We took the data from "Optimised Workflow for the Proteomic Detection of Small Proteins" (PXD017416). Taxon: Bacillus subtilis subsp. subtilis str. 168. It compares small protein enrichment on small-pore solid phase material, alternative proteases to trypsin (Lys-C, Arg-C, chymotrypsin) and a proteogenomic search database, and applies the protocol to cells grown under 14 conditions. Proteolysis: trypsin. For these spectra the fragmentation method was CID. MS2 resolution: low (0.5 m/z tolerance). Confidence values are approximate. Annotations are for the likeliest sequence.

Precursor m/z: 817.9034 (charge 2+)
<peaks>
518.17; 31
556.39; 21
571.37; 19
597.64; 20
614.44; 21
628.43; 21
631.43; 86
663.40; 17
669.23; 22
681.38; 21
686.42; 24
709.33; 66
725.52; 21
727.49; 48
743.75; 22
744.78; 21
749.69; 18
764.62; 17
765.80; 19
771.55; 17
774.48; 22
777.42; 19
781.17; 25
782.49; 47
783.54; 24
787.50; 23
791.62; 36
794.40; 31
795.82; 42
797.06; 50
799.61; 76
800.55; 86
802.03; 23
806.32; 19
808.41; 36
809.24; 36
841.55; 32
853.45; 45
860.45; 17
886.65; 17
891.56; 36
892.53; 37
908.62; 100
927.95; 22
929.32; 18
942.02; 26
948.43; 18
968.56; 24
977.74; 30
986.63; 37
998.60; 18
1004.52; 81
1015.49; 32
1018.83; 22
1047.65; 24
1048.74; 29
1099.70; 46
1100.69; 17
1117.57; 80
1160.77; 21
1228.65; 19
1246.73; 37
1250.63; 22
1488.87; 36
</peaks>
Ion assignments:
518.17 y4
631.43 y5 +I
794.40 y6 +Y
908.62 y7 +N
1250.63 y11
628.43 b7
727.49 b8 +V
841.55 b9 +N
1004.52 b10 +Y
1117.57 b11 +I
1246.73 b12 +Q(deam)
1488.87 b14 +NQ
614.44 y5-NH3
777.42 y6-NH3
986.63 b10-H2O
1099.70 b11-H2O
1228.65 b12-H2O
Sequences that fit:
* IATVGDAVNYIQ(deam)NQQ (90%)
* IATVGDAVNYIQNQ(deam)Q (5%)
Localization is not certain.
Modified residues: deamidation on Q12
Calculated monoisotopic mass: 1633.7948 Da
Share of listed intensity explained: 36%
Cleavages seen: 8 of 14
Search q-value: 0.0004
Protein match: Acyl carrier protein (acpA, P80643)
Residues whose order the peaks leave open: I1-V4, G5-A7, N13-Q14